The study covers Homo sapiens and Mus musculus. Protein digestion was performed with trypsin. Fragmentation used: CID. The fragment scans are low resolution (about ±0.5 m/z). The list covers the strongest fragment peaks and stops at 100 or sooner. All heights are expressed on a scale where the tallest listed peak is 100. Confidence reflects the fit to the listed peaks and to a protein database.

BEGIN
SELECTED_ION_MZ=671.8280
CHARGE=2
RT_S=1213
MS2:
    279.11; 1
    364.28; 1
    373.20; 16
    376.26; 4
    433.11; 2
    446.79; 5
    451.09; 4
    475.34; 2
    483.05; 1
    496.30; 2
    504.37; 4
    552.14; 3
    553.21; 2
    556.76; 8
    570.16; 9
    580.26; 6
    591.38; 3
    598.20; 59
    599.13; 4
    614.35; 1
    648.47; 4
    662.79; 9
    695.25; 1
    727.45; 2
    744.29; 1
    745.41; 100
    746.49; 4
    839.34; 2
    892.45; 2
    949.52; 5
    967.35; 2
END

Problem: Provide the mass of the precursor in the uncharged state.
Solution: 1341.641 Da, which is the difference m/z − 1.00728 multiplied by 2.

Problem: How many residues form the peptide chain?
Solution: Peptide length = 10 residues.

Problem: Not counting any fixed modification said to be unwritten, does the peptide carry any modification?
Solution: Yes, the peptide carries a TMT 6/10/11-plex tag on K10.

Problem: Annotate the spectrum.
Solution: y1 +K[TMT6plex] at 376.26 | y2 +Q at 504.37 | y3 +S at 591.38 | y4 +G at 648.47 | y5 +P at 745.41 | y5²⁺ at 373.20 | y6 +F at 892.45 | y6²⁺ at 446.79 | y7 +G at 949.52 | y8²⁺ +Y at 556.76 | b4 at 451.09 | b5 +F at 598.20 | b6 +P at 695.25 | b8 +GS at 839.34 | b9 +Q at 967.35 | y5-H2O at 727.45 | b4-H2O at 433.11 | b5-H2O at 580.26 | a5 at 570.16 | p-H2O²⁺ at 662.79 | b5 iso1 at 599.13 | y5 iso1 at 746.49

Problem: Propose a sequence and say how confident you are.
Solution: DDYGFPGSQK[TMT6plex] (99%)

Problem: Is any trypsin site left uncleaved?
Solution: No.